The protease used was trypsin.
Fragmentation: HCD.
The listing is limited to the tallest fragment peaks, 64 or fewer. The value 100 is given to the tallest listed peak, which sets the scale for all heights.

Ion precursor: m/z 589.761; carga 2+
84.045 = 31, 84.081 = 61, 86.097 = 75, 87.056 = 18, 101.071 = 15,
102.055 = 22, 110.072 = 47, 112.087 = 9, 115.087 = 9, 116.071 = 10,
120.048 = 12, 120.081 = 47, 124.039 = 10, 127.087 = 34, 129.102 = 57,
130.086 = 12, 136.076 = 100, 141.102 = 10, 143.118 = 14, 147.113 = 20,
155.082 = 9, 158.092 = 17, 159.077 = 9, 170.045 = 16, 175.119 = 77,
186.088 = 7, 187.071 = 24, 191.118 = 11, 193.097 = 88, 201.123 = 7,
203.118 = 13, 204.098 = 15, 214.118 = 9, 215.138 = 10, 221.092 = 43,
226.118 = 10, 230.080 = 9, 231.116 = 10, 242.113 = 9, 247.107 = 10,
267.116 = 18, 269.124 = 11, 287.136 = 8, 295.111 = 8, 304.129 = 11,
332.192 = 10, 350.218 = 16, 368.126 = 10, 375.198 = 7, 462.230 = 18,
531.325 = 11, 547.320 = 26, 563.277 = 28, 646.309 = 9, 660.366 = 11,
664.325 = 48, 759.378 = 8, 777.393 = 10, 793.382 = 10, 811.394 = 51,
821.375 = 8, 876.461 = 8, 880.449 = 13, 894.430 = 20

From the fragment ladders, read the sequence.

Precursor m/z = 589.761, charge = 2+, neutral mass = 1177.507 Da.

y series, read from the C-terminus, beginning at water plus a proton (19.018):
y1 175.119: +156.101 = R
y3 375.198: +200.079 = a gap consistent with A + E
y4 462.230: +87.032 = S
y5 563.277: +101.047 = T
y6 664.325: +101.048 = T
y7 811.394: +147.069 = F
Whole peptide (MH+) minus the last y ion: 367.12 = a gap, not read here

The b series goes from the N-terminus, and its starting value is a proton (1.007):
b2 221.092: +220.085 = a gap consistent with G + Y
b3 368.126: +147.034 = M(+15.99)

Result: <220.085>M[+15.9949]FTTS<200.079>R, incomplete where a mass is shown.

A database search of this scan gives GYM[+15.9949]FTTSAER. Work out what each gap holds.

220.085: GY, 220.085 by calculation
200.079: AE, 200.080 by calculation
Whole peptide: calculated 1177.507 Da, measured 1177.507.

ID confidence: 0.99
Fragment ions: 84.045 -> Imm-E-H2O, 102.055 -> Imm-E, 112.087 -> Imm-R-NH3, 120.081 -> Imm-F, 136.076 -> Imm-Y, 158.092 -> y1-NH3, 159.077 -> internal SA, 175.119 -> y1, 193.097 -> a2, 221.092 -> b2, 267.116 -> internal M[+15.9949]F-CO, 287.136 -> y2-NH3, 295.111 -> internal M[+15.9949]F, 304.129 -> b3-CH4SO, 368.126 -> b3, 375.198 -> y3, 462.230 -> y4, 563.277 -> y5, 646.309 -> y6-H2O, 664.325 -> y6, 793.382 -> y7-H2O, 811.394 -> y7, 894.430 -> y8-CH4SO